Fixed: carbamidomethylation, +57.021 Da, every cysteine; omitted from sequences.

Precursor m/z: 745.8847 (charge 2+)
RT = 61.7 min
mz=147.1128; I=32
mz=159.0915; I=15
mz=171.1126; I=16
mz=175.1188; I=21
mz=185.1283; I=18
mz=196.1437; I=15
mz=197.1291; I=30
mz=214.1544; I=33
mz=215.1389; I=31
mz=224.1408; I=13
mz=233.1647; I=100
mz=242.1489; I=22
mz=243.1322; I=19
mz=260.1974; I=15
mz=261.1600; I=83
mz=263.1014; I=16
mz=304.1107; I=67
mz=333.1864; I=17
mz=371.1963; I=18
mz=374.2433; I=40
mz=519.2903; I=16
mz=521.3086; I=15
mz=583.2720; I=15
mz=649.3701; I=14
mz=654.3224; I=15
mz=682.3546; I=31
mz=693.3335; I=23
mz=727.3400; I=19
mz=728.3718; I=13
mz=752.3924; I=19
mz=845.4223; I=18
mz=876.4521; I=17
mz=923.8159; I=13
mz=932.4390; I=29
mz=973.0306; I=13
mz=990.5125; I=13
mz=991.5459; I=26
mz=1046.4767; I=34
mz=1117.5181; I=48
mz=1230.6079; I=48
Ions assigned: 175.12 y1; 185.13 internal LA; 233.16 a2; 261.16 b2; 333.19 y3; 374.24 b3; 519.29 y5; 682.35 y6; 845.42 y7; 932.44 y8; 1046.48 y9; 1117.52 y10; 1230.61 y11
Candidate peptides:
1. FILANSYYSVSAR, 99%
Modified residues: none; Molecular formula: C69H103N17O20; Cleavages seen: 9 of 12; Source protein: V-type proton ATPase subunit S1 (ATP6AP1, P40682); Species: Bos taurus

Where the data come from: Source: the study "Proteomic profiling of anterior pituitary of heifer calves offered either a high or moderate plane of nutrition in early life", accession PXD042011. Material from Bos taurus was analysed. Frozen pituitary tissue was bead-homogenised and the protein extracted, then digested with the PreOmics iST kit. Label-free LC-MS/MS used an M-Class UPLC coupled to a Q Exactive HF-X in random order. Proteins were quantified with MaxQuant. Proteolysis: trypsin. Fragmentation mode: HCD.